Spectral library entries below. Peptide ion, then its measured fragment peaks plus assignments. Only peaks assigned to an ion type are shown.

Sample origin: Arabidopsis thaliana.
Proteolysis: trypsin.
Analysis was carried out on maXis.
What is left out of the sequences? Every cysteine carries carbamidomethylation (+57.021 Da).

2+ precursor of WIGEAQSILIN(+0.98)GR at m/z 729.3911
```text
232.14(15) <y_2>
272.18(31) <a_2>
300.15(5) <int IGE>
300.17(9) <b_2>
347.17(11) <y_3>
460.25(11) <y_4>
573.33(13) <y_5>
720.38(7) <p-H2O 2+>
773.45(23) <y_7>
901.51(17) <y_8>
972.55(12) <y_9>
1101.59(7) <y_10>
1158.61(100) <y_11>
```
Certainty: 99%

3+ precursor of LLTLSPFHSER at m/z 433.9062
```text
264.63(22) <y_4 2+>
304.16(12) <y_2>
329.16(13) <y_5-H2O 2+>
338.16(20) <y_5 2+>
374.16(16) <y_3-NH3>
386.69(52) <y_6 2+>
391.19(53) <y_3>
430.21(30) <y_7 2+>
455.26(15) <b_8 2+>
511.23(12) <y_4-NH3>
528.25(100) <y_4>
675.32(42) <y_5>
772.38(85) <y_6>
859.41(86) <y_7>
972.50(16) <y_8>
```
Certainty: 99%